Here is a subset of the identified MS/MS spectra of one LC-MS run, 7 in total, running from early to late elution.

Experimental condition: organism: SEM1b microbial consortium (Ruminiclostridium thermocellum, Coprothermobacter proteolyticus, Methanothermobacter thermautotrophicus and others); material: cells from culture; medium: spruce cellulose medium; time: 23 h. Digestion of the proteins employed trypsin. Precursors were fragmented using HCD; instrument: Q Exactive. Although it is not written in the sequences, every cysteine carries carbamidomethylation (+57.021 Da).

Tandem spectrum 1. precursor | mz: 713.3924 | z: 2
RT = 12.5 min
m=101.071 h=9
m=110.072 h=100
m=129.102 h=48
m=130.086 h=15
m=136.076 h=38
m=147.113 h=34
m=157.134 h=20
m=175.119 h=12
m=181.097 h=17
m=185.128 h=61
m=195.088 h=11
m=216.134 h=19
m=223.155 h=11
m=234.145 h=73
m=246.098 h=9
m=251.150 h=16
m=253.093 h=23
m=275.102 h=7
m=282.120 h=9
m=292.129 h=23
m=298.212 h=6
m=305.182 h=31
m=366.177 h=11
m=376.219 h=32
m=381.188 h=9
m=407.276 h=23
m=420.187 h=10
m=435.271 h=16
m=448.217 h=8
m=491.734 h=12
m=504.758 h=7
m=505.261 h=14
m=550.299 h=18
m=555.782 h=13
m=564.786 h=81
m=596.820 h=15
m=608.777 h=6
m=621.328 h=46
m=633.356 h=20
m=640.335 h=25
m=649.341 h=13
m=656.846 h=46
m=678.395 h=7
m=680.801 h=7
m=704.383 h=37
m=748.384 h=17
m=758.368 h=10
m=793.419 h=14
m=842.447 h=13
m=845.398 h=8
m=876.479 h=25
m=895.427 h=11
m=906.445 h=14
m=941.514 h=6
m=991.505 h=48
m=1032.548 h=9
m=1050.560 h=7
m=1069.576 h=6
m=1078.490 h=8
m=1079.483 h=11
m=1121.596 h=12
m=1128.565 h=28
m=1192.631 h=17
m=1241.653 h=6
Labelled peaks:
- 110.072: H immonium
- 129.102: y1-H2O
- 130.086: y1-NH3
- 147.113: y1
- 157.134: a2
- 185.128: b2
- 216.134: y2-H2O
- 223.155: int. LH-CO
- 234.145: y2
- 251.150: int. LH
- 253.093: int. HD
- 298.212: b3
- 305.182: y3
- 366.177: int. LHD
- 376.219: y4
- 381.188: int. HDK
- 407.276: a4
- 435.271: b4
- 505.261: y5
- 550.299: b5
- 555.782: y10-H2O++
- 564.786: y10++
- 596.820: b11++
- 621.328: y11++
- 633.356: y6
- 640.335: b12++
- 656.846: y12++
- 678.395: b6
- 704.383: parent-H2O++
- 748.384: y7
- 793.419: b7
- 876.479: y8
- 991.505: y9
- 1032.548: b9-H2O
- 1050.560: b9
- 1121.596: b10
- 1128.565: y10
- 1192.631: b11
- 1241.653: y11
Rank 1: IALHDKDKEAASK
Probability correct: 99%
Bond coverage: 12 of 12

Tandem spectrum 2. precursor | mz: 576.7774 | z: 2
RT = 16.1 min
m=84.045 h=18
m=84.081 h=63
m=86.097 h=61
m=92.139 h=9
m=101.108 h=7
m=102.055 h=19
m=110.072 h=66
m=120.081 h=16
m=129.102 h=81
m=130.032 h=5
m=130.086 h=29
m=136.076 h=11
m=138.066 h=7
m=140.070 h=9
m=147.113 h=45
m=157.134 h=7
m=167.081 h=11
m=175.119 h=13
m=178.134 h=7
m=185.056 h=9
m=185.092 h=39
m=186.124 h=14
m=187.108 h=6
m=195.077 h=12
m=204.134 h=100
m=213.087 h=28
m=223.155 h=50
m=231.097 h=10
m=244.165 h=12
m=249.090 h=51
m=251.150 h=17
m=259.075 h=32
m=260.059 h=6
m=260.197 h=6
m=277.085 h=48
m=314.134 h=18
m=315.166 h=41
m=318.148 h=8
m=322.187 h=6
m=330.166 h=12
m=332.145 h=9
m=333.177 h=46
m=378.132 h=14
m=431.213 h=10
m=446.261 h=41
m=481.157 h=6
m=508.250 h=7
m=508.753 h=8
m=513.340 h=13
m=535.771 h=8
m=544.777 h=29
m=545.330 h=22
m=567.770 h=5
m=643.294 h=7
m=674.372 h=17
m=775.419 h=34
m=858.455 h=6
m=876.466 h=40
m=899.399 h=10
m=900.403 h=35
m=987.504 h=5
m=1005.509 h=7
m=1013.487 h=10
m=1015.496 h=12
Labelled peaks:
- 84.045: E-H2O immonium
- 84.081: K-NH3 immonium
- 86.097: L/I immonium
- 101.108: K immonium
- 102.055: E immonium
- 129.102: y1-H2O
- 130.086: y1-NH3
- 147.113: y1
- 186.124: y2-H2O
- 187.108: y2-NH3
- 204.134: y2
- 213.087: b2-CH4SO
- 231.097: int. ET
- 249.090: a2
- 259.075: b2-H2O
- 277.085: b2
- 314.134: b3-CH4SO
- 315.166: y3-H2O
- 330.166: int. TEV
- 332.145: int. ETT
- 333.177: y3
- 378.132: b3
- 431.213: int. TTEV
- 446.261: y4
- 544.777: parent-CH4SO++
- 545.330: y5
- 567.770: parent-H2O++
- 643.294: b6-CH4SO
- 674.372: y6
- 775.419: y7
- 858.455: y8-H2O
- 876.466: y8
- 987.504: y9-H2O
- 1005.509: y9
Rank 1: M(ox)ETTEVIEGK
Probability correct: 99%
Bond coverage: 9 of 9

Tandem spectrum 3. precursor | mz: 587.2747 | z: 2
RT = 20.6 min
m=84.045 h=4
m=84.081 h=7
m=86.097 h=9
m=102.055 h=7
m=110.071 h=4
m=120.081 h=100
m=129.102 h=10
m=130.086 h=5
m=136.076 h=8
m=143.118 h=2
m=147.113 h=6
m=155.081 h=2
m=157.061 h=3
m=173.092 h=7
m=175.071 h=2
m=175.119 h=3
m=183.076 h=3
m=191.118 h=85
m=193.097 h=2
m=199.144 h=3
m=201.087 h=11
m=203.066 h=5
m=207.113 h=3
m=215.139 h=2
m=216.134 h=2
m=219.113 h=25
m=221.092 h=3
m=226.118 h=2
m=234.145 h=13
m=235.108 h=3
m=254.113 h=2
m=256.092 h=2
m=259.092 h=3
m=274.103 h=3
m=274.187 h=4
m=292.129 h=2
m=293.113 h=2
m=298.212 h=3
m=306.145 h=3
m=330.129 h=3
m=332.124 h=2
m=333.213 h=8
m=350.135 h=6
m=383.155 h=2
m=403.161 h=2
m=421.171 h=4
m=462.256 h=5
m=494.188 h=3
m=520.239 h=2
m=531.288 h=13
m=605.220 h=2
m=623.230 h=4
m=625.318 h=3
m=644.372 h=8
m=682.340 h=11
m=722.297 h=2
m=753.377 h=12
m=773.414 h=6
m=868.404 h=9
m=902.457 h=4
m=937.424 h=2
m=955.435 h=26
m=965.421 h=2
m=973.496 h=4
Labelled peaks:
- 84.045: E-H2O immonium
- 84.081: K-NH3 immonium
- 102.055: E immonium
- 120.081: F immonium
- 129.102: y1-H2O
- 130.086: y1-NH3
- 136.076: Y immonium
- 147.113: y1
- 175.071: int. SD-CO
- 191.118: a2
- 193.097: int. GY-CO
- 203.066: int. SD
- 207.113: int. FS-CO
- 216.134: y2-H2O
- 219.113: b2
- 221.092: int. GY
- 234.145: y2
- 235.108: int. FS
- 256.092: int. SDA-H2O
- 274.103: int. SDA
- 292.129: int. AGY
- 293.113: int. YE
- 306.145: b3
- 332.124: int. FSD-H2O
- 333.213: y3
- 350.135: int. FSD
- 403.161: b4-H2O
- 421.171: b4
- 462.256: y4
- 625.318: y5
- 682.340: y6
- 753.377: y7
- 868.404: y8
- 937.424: y9-H2O
- 955.435: y9
Rank 1: AFSDAGYEVSK
Probability correct: 99%
Bond coverage: 9 of 10; Protein: 3-dehydroquinate synthase (aroB, A3DDJ2)

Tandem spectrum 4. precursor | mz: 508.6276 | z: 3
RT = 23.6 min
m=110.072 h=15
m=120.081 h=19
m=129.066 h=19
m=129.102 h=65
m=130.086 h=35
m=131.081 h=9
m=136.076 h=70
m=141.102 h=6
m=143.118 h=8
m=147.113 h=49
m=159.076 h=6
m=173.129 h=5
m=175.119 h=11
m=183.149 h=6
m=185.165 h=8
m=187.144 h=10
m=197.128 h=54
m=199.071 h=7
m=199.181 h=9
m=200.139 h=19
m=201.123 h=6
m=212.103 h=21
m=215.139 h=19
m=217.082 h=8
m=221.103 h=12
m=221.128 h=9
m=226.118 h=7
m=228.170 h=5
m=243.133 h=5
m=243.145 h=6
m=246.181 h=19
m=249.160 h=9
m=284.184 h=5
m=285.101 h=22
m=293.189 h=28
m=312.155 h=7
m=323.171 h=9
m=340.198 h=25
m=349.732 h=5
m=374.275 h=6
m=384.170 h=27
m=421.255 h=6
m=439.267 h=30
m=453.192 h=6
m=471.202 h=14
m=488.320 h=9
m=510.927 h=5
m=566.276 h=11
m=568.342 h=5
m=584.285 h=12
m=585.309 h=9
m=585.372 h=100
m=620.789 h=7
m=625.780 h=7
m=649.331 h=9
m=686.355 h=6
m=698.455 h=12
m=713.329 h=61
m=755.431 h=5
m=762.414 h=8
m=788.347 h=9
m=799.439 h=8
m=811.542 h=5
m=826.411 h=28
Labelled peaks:
- 110.072: H immonium
- 129.102: y1-H2O
- 130.086: y1-NH3
- 147.113: y1
- 173.129: int. SI-CO
- 201.123: int. SI
- 212.103: int. PN
- 215.139: int. IE-CO
- 221.103: b2-CH4SO
- 228.170: y2-H2O
- 243.133: int. IE
- 243.145: int. NK
- 246.181: y2
- 285.101: b2
- 293.189: y5++
- 340.198: int. PNK
- 349.732: y6++
- 374.275: y3
- 384.170: b3
- 439.267: int. PNKV
- 453.192: b4-H2O
- 471.202: b4
- 488.320: y4
- 566.276: b5-H2O
- 568.342: y5-NH3
- 584.285: b5
- 585.372: y5
- 649.331: b6-CH4SO
- 698.455: y6
- 713.329: b6
- 762.414: b7-CH4SO
- 811.542: y7
- 826.411: b7
Rank 1: M(ox)HVSIEILPNKVK
Probability correct: 99%
Bond coverage: 11 of 12; Protein: 3-phosphoshikimate 1-carboxyvinyltransferase (aroA, A3DGD9)

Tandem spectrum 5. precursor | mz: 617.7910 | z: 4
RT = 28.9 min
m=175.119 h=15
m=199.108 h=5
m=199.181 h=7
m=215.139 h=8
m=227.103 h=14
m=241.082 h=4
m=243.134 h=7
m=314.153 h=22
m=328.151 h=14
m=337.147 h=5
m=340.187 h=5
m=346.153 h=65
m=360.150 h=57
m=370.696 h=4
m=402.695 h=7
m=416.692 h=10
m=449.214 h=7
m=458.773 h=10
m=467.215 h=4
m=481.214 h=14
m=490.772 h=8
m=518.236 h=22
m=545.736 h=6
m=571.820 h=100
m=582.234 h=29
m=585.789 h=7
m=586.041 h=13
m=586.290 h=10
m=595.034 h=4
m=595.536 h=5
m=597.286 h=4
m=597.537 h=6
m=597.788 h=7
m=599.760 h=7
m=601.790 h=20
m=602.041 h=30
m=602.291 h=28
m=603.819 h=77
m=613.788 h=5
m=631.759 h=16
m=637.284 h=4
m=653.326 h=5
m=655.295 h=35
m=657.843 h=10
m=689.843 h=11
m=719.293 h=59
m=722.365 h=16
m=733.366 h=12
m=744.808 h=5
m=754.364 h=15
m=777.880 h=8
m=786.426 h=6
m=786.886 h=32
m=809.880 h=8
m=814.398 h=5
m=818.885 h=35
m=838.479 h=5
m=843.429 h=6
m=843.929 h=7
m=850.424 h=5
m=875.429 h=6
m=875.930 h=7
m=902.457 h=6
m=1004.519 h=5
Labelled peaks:
- 175.119: y1
- 340.187: int. PEI
- 360.150: b5++
- 416.692: b6++
- 458.773: y7-CH4SO++
- 481.214: b7++
- 490.772: y7++
- 518.236: b4-CH4SO
- 545.736: b8++
- 571.820: y9-CH4SO++
- 582.234: b4
- 601.790: parent-CH4SO++++
- 602.041: parent-CH4SO++++ M+1
- 602.291: parent-CH4SO++++ M+2
- 603.819: y9++
- 631.759: b10++
- 655.295: b5-CH4SO
- 657.843: y11-CH4SO++
- 689.843: y11++
- 719.293: b5
- 722.365: y12-CH4SO++
- 744.808: b12++
- 754.364: y12++
- 786.886: y13-CH4SO++
- 809.880: y13-H2O++
- 818.885: y13++
- 843.429: y14-CH4SO++
- 843.929: y14-CH4SO++ M+1
- 850.424: y6-NH3
- 875.429: y14++
- 875.930: y14++ M+1
Rank 1: M(ox)RYDHIEEGDPEIFELM(ox)RR
Probability correct: 99%
Bond coverage: 8 of 18; Protein: Serine hydroxymethyltransferase (glyA, B5Y8G6)

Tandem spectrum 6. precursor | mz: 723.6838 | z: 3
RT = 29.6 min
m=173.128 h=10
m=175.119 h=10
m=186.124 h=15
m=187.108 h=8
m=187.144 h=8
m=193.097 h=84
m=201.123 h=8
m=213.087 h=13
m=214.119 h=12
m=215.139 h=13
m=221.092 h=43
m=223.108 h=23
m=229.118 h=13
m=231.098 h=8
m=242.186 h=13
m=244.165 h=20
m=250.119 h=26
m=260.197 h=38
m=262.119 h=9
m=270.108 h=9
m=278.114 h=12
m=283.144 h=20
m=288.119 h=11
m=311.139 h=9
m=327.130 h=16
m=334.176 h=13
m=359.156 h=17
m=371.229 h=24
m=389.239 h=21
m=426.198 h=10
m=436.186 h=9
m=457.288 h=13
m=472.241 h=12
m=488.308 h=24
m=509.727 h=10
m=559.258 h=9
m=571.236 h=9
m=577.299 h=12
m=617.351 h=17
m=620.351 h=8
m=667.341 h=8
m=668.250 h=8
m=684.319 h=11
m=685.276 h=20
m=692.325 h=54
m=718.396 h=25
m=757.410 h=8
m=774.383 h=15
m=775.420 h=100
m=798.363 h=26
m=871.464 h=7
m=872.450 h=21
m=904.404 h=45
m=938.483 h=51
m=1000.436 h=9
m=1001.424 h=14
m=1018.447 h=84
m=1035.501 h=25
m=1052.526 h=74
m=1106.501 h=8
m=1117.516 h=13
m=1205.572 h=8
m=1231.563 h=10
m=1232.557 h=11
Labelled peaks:
- 186.124: int. NV-CO
- 193.097: a2
- 201.123: int. EV-CO
- 213.087: int. DP
- 214.119: int. NV
- 221.092: b2
- 229.118: int. EV
- 231.098: int. TE
- 242.186: y2-H2O
- 250.119: int. NY-CO
- 260.197: y2
- 270.108: int. GTE-H2O
- 278.114: int. NY
- 288.119: int. GTE
- 327.130: int. PDN
- 334.176: b3
- 359.156: int. KDD
- 371.229: y3-H2O
- 389.239: y3
- 426.198: int. PDNV
- 436.186: int. NYGT
- 472.241: int. IKDD
- 488.308: y4
- 509.727: b9++
- 559.258: b10++
- 577.299: b5
- 617.351: y5
- 692.325: b6
- 718.396: y6
- 757.410: y7-H2O
- 775.420: y7
- 904.404: b8
- 938.483: y8
- 1000.436: b9-H2O
- 1001.424: b9-NH3
- 1018.447: b9
- 1035.501: y9-NH3
- 1052.526: y9
- 1117.516: b10
- 1231.563: b11
- 1232.557: b11 M+1
Rank 1: GYIKDDPDNVNYGTEVELK
Probability correct: 99%
Bond coverage: 14 of 18; Protein: Basic membrane protein family protein (COPRO5265_0859, B5Y8V0)

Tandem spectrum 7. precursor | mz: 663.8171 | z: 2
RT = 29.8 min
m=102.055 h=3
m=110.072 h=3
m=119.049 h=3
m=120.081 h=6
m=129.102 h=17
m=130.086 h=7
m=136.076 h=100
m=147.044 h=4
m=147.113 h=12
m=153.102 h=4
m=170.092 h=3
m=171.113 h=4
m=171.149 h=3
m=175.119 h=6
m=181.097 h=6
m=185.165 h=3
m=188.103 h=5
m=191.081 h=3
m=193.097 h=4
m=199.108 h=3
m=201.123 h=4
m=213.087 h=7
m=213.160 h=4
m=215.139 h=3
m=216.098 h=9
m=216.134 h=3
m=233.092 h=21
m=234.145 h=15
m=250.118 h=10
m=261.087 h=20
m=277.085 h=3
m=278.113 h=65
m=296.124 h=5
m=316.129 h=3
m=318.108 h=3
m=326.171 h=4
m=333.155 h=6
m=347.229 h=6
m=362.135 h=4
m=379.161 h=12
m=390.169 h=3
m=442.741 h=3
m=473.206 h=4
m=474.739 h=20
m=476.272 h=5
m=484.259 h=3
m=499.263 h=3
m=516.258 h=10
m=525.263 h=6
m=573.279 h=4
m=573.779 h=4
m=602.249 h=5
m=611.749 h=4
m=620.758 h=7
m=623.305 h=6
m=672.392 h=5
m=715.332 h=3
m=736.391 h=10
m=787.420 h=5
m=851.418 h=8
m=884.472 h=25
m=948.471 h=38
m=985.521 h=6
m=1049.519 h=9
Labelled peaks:
- 102.055: E immonium
- 129.102: y1-H2O
- 130.086: y1-NH3
- 136.076: Y immonium
- 147.113: y1
- 171.113: int. TP-CO
- 181.097: int. TP-H2O
- 188.103: int. NT-CO
- 199.108: int. TP
- 201.123: int. LS
- 213.087: int. PD
- 216.098: int. NT
- 216.134: y2-H2O
- 234.145: y2
- 250.118: a2
- 261.087: b2-NH3
- 277.085: int. M(ox)E
- 278.113: b2
- 326.171: int. PDL
- 347.229: y3
- 362.135: b3-NH3
- 379.161: b3
- 390.169: int. LM(ox)E
- 442.741: y8-CH4SO++
- 473.206: int. PDLM(ox)
- 474.739: y8++
- 476.272: y4
- 516.258: y9-H2O++
- 525.263: y9++
- 573.279: y10-H2O++
- 573.779: y10-H2O++ M+1
- 602.249: int. PDLM(ox)E
- 623.305: y5
- 672.392: y6-CH4SO
- 715.332: int. PDLM(ox)EL
- 736.391: y6
- 787.420: y7-CH4SO
- 851.418: y7
- 884.472: y8-CH4SO
- 948.471: y8
- 985.521: y9-CH4SO
- 1049.519: y9
Rank 1: YNTPDLM(ox)ELSK
Probability correct: 99%
Bond coverage: 9 of 10; Protein: Thiamine pyrophosphate TPP-binding domain-containing protein (Cthe_2393, A3DI16)